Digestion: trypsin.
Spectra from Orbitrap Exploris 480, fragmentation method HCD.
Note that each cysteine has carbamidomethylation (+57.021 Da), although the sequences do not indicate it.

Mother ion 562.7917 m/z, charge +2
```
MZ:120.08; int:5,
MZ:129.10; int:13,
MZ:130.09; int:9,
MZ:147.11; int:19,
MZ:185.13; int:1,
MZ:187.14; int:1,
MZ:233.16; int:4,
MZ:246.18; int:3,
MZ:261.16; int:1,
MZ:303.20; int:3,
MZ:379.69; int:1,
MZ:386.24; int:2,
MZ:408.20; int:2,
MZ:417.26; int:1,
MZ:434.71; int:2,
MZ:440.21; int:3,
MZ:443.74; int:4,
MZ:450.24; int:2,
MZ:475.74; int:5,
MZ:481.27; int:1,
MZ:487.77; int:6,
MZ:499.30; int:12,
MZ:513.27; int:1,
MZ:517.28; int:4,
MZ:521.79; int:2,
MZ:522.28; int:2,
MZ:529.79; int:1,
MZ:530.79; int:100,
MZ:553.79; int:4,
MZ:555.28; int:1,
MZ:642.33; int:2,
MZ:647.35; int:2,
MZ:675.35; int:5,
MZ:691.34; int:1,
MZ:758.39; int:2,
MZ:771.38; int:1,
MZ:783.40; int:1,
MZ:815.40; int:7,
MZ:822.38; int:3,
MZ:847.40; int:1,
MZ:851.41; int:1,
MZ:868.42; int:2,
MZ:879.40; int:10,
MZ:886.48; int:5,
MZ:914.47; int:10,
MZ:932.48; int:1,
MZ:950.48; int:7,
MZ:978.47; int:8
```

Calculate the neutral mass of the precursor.
The m/z less the proton mass (1.00728), all multiplied by 2, is 1123.569 Da.

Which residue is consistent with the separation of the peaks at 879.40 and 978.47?
A gap of 99.07 fits valine (V), residue mass 99.07.

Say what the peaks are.
147.11 y_1 +K, 246.18 y_2 +V, 303.20 y_3 +G, 450.24 y_4 +M(+15.99), 261.16 b_2 +FL, 417.26 b_3 +R, 675.35 b_5 +EE, 822.38 b_6 +M(+15.99), 879.40 b_7 +G, 440.21 b_7(2+), 978.47 b_8 +V, 129.10 y_1-H2O, 130.09 y_1-NH3, 386.24 y_4-CH4SO, 847.40 y_7-NH3, 758.39 b_6-CH4SO, 815.40 b_7-CH4SO, 914.47 b_8-CH4SO, 233.16 a_2, 647.35 a_5, 851.41 a_7, 950.48 a_8, 530.79 p-CH4SO(2+), 553.79 p-H2O(2+), 120.08 imm(F)

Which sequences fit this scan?
FLREEM(+15.99)GVK (secure, 99%)

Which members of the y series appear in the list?
y1, y2, y3 and y4.

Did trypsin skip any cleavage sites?
Missed after R3; count 1.